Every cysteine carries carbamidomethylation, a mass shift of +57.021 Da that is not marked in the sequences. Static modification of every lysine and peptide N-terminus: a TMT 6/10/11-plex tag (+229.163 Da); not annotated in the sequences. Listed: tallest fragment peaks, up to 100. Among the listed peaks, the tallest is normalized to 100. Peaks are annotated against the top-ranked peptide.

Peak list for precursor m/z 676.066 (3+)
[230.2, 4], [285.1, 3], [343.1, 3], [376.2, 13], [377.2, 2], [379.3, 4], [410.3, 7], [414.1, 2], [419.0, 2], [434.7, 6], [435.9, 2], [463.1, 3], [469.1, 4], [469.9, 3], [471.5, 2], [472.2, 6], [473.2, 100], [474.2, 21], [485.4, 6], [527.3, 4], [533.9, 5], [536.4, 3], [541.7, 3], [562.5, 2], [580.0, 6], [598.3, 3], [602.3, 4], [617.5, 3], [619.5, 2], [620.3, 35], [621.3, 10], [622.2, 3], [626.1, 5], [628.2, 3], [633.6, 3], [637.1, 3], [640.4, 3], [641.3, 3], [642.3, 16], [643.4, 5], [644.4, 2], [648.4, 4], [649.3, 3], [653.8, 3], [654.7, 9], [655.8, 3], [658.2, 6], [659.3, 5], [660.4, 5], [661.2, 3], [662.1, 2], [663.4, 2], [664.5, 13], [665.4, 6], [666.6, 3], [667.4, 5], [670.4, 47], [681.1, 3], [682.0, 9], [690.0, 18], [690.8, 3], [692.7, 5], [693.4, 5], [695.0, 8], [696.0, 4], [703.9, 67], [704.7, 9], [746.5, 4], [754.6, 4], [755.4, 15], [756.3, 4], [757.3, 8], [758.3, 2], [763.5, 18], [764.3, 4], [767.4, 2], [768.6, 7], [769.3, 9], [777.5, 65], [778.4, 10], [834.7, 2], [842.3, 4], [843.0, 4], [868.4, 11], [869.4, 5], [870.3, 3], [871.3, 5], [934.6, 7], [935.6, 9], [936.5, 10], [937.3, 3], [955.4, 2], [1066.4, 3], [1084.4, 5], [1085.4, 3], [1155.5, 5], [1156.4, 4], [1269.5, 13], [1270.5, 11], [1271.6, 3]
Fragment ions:
y1: 376.2
y2: 473.2
y3: 620.3
y4: 757.3
y5: 871.3
y10^2: 692.7
b1: 343.1
b2: 414.1
b4: 642.3
b5: 755.4
b6: 868.4
b7: 955.4
b8: 1084.4
b9: 1155.5
b10: 1269.5
b11^2: 703.9
b12^2: 777.5
y3-H2O: 602.3
precursor-H2O^3: 670.4
y1+i: 377.2
y2+i: 474.2
y3+i: 621.3
b4+i: 643.4
b5+i: 756.3
y4+i: 758.3
b6+i: 869.4
b8+i: 1085.4
b9+i: 1156.4
b10+i: 1270.5
Match: IALDLISEANHFPK
Confidence: 99%
Other possibilities: none in contention
Modified residues: only the fixed ones; Monoisotopic mass: 2025.1665 Da; Explained intensity: 58%; Organism: Homo sapiens; Precursor neutral mass: 2025.176 Da; Residues whose order the peaks leave open: L3-D4

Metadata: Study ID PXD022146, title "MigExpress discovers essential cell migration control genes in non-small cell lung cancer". The sample analysed here came from Homo sapiens. The sample: material: cultured cells (cell lysate); medium: RPMI with 10% FBS. Protease for the digest: trypsin. Spectra were recorded on Orbitrap Fusion Lumos using CID fragmentation. Fragment masses are of low resolution, good to about 0.5 m/z.